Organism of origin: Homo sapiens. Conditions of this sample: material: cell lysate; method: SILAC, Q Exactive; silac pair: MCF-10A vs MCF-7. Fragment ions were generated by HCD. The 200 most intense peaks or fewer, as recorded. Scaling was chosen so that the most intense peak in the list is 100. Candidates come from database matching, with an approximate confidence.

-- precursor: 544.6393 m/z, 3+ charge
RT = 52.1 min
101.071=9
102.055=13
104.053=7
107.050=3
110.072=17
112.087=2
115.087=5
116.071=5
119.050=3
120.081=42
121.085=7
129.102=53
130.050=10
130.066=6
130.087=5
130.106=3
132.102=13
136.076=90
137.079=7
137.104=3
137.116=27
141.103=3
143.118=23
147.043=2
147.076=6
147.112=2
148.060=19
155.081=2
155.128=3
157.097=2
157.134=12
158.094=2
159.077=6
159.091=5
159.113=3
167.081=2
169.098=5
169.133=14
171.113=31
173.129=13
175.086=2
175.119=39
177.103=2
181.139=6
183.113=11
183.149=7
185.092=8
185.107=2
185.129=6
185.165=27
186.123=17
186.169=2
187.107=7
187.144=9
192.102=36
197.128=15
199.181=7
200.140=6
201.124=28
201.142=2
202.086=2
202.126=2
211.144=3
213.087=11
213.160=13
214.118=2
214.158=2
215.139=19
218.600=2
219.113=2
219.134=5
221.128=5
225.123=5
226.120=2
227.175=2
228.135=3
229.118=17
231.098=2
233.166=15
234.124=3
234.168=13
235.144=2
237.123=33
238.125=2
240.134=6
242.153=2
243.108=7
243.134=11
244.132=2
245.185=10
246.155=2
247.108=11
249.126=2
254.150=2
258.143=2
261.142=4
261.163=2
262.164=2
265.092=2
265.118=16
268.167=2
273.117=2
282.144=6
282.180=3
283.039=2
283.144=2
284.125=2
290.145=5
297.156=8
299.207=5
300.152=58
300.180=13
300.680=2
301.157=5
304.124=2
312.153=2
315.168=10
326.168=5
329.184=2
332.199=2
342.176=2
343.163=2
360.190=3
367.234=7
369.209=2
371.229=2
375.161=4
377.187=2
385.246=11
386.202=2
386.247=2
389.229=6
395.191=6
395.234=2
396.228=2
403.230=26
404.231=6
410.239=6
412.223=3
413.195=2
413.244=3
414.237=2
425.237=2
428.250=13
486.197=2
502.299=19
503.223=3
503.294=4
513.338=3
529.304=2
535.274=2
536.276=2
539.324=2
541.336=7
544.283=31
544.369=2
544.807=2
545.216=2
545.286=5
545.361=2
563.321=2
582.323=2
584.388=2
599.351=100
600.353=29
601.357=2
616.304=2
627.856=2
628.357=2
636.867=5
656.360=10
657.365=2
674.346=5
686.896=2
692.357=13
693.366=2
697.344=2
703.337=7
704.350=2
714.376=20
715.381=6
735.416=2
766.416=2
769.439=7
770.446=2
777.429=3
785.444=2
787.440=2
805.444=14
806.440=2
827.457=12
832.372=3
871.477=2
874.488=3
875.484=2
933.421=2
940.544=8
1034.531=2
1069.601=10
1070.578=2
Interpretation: YTIGKEIIDPVLDR
Confidence: very strong, 99%
Close rivals: nothing close
Theoretical neutral mass: 1630.8930 Da; Mass error: +1.9 ppm; Matched intensity: 35%; Bond coverage: 11 of 13; Protein's organism: Homo sapiens; Neutral mass: 1630.896 Da; Order not fixed by the main ion series: Y1-T2, G4-K5
Assignments: 102.055 [imm. E], 112.087 [imm. R-NH3], 136.076 [imm. Y], 137.079 [imm. Y iso1], 158.094 [y1-NH3+], 175.119 [y1+], 237.123 [a2+], 238.125 [a2+ iso1], 247.108 [b2-H2O+], 265.118 [b2+], 273.117 [y2-NH3+], 290.145 [y2+], 297.156 [internal GKE-H2O], 299.207 [internal IGK], 300.180 [y5++], 300.680 [y5++ iso1], 312.153 [internal DPV], 315.168 [internal GKE], 326.168 [internal IDP], 360.190 [b3-H2O+], 371.229 [internal KEI], 386.202 [y3-NH3+], 403.230 [y3+], 404.231 [y3+ iso1], 414.237 [y7++], 425.237 [internal IDPV], 428.250 [internal IGKE], 502.299 [y4+], 563.321 [b5+], 582.323 [y5-NH3+], 599.351 [y5+], 600.353 [y5+ iso1], 601.357 [y5+ iso2], 627.856 [y11++], 628.357 [y11++ iso1], 674.346 [b6-H2O+], 692.357 [b6+], 693.366 [b6+ iso1], 697.344 [y6-NH3+], 714.376 [y6+], 715.381 [y6+ iso1], 787.440 [b7-H2O+], 805.444 [b7+], 806.440 [b7+ iso1], 827.457 [y7+], 940.544 [y8+]